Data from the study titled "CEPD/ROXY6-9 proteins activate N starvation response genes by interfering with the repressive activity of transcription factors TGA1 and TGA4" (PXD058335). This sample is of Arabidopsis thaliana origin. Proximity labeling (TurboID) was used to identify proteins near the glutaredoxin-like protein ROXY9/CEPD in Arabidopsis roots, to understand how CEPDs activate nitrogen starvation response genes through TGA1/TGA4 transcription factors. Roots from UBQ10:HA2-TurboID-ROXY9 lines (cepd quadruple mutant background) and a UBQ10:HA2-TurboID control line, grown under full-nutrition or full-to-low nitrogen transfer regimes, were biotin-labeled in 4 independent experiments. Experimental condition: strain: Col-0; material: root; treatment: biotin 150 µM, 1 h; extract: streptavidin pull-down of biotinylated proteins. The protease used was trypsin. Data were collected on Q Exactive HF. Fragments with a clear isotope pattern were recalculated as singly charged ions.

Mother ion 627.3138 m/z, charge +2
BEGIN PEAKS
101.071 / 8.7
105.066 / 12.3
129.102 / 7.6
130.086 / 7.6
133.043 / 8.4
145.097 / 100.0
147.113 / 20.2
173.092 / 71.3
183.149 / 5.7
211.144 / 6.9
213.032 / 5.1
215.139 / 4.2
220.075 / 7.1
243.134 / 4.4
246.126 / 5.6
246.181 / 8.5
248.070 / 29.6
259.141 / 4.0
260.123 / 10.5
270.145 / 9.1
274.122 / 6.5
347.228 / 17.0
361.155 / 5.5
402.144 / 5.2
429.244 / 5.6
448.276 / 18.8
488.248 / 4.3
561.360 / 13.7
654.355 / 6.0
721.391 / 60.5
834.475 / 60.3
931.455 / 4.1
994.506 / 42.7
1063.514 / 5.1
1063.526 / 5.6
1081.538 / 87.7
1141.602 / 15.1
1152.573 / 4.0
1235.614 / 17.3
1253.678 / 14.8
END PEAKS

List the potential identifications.
TASC(+57.02)LC(+57.02)LTTVK (99%)

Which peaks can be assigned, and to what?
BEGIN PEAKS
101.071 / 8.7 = none
105.066 / 12.3 = none
129.102 / 7.6 = y1-H2O
130.086 / 7.6 = y1-NH3
133.043 / 8.4 = imm C(cam)
145.097 / 100.0 = a2
147.113 / 20.2 = y1
173.092 / 71.3 = b2
183.149 / 5.7 = none
211.144 / 6.9 = none
213.032 / 5.1 = none
215.139 / 4.2 = internal LT
220.075 / 7.1 = internal SC(+57.02)-CO
243.134 / 4.4 = none
246.126 / 5.6 = internal C(+57.02)L-CO
246.181 / 8.5 = y2
248.070 / 29.6 = internal SC(+57.02)
259.141 / 4.0 = none
260.123 / 10.5 = b3
270.145 / 9.1 = none
274.122 / 6.5 = internal C(+57.02)L
347.228 / 17.0 = y3
361.155 / 5.5 = internal SC(+57.02)L
402.144 / 5.2 = b4-H2O
429.244 / 5.6 = none
448.276 / 18.8 = y4
488.248 / 4.3 = none
561.360 / 13.7 = y5
654.355 / 6.0 = none
721.391 / 60.5 = y6
834.475 / 60.3 = y7
931.455 / 4.1 = none
994.506 / 42.7 = y8
1063.514 / 5.1 = none
1063.526 / 5.6 = y9-H2O
1081.538 / 87.7 = y9
1141.602 / 15.1 = none
1152.573 / 4.0 = y10
1235.614 / 17.3 = none
1253.678 / 14.8 = none
END PEAKS

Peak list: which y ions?
y1, y2, y3, y4, y5, y6, y7, y8, y9 and y10.

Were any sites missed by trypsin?
No.

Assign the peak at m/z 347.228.
Identity of m/z 347.228: y3 - the last 3 residues (TVK), charge 1+.

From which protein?
Large ribosomal subunit protein eL8z (RPL7AA, P49692), residues 189 to 199 (not unique: other genes encoding it, 2).